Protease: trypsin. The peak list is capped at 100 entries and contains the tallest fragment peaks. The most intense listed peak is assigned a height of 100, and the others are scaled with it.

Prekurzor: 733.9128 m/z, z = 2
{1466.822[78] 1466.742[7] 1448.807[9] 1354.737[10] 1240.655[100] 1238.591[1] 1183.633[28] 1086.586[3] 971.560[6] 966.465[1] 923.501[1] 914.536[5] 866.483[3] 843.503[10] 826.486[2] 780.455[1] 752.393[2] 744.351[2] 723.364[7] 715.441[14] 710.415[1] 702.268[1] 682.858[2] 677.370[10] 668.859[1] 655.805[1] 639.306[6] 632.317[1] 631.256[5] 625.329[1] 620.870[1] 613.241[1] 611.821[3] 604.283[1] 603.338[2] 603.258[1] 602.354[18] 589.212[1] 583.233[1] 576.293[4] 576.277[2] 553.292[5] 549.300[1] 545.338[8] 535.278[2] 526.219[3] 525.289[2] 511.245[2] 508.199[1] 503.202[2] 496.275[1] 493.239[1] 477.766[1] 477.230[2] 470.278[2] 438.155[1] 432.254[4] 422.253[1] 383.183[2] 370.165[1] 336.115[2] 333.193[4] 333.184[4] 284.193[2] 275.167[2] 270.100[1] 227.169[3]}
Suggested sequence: LIGPDGAQLGIVSAR
ID confidence: near certain, 99%
Close rivals: none
Calculated monoisotopic mass: 1465.8253 Da
Explained intensity: 74%
Bond coverage: 12 of 14
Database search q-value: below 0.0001
Neutral mass: 1465.811 Da
Fragment assignments: y13 at 1240.655, precursor at 1466.822, y12 at 1183.633, y6 at 602.354, y7 at 715.441, y14 2+ at 677.370, y8 at 843.503, y5 at 545.338, y10 at 971.560, b6 at 553.292, y9 at 914.536, y3 at 333.184, y4 at 432.254, y11 at 1086.586, y13-H2O 2+ at 611.821, b6-H2O at 535.278, b3 at 284.193, b8 at 752.393, y8-NH3 at 826.486, b5 at 496.275, y14-NH3 2+ at 668.859, y10-NH3 2+ at 477.766, y8 2+ at 422.253